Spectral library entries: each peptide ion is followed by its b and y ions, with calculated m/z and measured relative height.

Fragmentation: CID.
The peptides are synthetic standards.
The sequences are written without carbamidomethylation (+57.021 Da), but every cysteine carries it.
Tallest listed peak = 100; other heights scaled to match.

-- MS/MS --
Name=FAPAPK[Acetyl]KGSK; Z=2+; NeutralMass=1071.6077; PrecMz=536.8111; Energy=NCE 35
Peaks
219.1128 <3> b2
316.1656 <1> b3
343.7134 <4> y6²⁺
387.2027 <2> b4
419.2613 <6> y4
427.7584 <100> y8²⁺
463.2769 <6> y9²⁺
686.4196 <12> y6
757.4567 <2> y7
854.5094 <11> y8

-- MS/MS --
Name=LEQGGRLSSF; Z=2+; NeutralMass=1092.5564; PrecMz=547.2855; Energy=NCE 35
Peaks
166.0863 <11> y1
243.1339 <43> b2
253.1183 <28> y2
305.1714 <1> y5²⁺
340.1503 <7> y3
371.1925 <21> b3
377.7140 <2> b7²⁺
421.2299 <5> b8²⁺
426.2221 <93> y8²⁺
428.2140 <5> b4
453.2344 <7> y4
464.7460 <39> b9²⁺
485.2354 <2> b5
490.7434 <13> y9²⁺
609.3355 <3> y5
641.3365 <18> b6
666.3569 <16> y6
723.3784 <87> y7
754.4206 <20> b7
841.4526 <31> b8
851.4370 <100> y8
928.4847 <13> b9
980.4796 <4> y9

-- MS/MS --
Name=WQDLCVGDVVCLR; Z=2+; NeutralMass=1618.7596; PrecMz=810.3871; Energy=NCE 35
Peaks
288.2030 <7> y2
315.1452 <20> b2
409.7131 <1> y7²⁺
430.1721 <22> b3
448.2337 <57> y3
539.2626 <3> y9²⁺
543.2562 <16> b4
547.3021 <49> y4
595.8046 <3> y10²⁺
646.3705 <46> y5
653.3181 <2> y11²⁺
703.2868 <13> b5
717.3474 <10> y12²⁺
761.3975 <17> y6
802.3552 <33> b6
818.4189 <100> y7
859.3767 <6> b7
917.4873 <62> y8
974.4036 <12> b8
1073.4720 <16> b9
1077.5179 <74> y9
1172.5405 <22> b10
1190.6021 <25> y10
1305.6290 <88> y11
1332.5712 <4> b11
1433.6875 <2> y12
1445.6552 <4> b12

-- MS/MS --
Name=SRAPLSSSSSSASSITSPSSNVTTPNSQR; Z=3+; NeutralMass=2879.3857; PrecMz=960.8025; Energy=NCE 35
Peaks
390.2096 <2> y3
402.2039 <1> y7²⁺
504.2525 <1> y4
525.3143 <5> b5
552.2756 <1> y10²⁺
559.7755 <3> b12²⁺
601.3052 <100> y5
603.2914 <6> b13²⁺
612.3464 <2> b6
644.3180 <26> y12²⁺
646.8075 <2> b14²⁺
687.8340 <12> y13²⁺
699.3784 <4> b7
702.3529 <38> y6
703.3495 <20> b15²⁺
738.3578 <10> y14²⁺
753.8734 <11> b16²⁺
786.4105 <4> b8
794.8999 <4> y15²⁺
797.3893 <25> b17²⁺
803.4006 <65> y7
838.4159 <4> y16²⁺
845.9158 <5> b18²⁺
873.4424 <5> b9
881.9319 <15> y17²⁺
889.4318 <5> b19²⁺
902.4690 <11> y8
917.4505 <5> y18²⁺
932.9478 <7> b20²⁺
989.9692 <10> b21²⁺
1004.4825 <2> y20²⁺
1016.5120 <10> y9
1039.5034 <65> b22²⁺
1047.5065 <3> b11
1090.0273 <31> b23²⁺
1091.5145 <15> y22²⁺
1103.5439 <8> y10
1118.5437 <14> b12
1135.0305 <1> y23²⁺
1140.5511 <62> b24²⁺
1178.5466 <3> y24²⁺
1190.5760 <4> y11
1205.5757 <6> b13
1246.0990 <4> b26²⁺
1287.6288 <57> y12
1289.6150 <13> b27²⁺
1292.6077 <5> b14
1319.1335 <3> y27²⁺
1353.6443 <7> b28²⁺
1374.6608 <19> y13
1405.6918 <11> b15
1475.7085 <16> y14
1506.7395 <8> b16
1593.7715 <11> b17

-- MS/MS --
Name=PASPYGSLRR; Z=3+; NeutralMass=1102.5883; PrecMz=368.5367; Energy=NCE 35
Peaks
169.0972 <11> b2
175.1190 <2> y1
256.1292 <4> b3
294.6824 <1> y5²⁺
376.2141 <2> y6²⁺
424.7405 <27> y7²⁺
465.2456 <1> b9²⁺
468.2565 <100> y8²⁺
503.7751 <71> y9²⁺

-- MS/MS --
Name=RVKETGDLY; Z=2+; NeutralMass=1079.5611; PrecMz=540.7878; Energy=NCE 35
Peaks
182.0812 <8> y1
256.1768 <12> b2
257.1608 <2> b4²⁺
295.1652 <25> y2
307.6847 <1> b5²⁺
336.1954 <7> b6²⁺
384.2718 <41> b3
393.7089 <60> b7²⁺
410.1922 <3> y3
450.2509 <100> b8²⁺
467.2137 <1> y4
513.3143 <22> b4
568.2613 <4> y5
614.3621 <9> b5
671.3835 <11> b6
697.3039 <2> y6
786.4105 <58> b7
825.3989 <2> y7
899.4945 <12> b8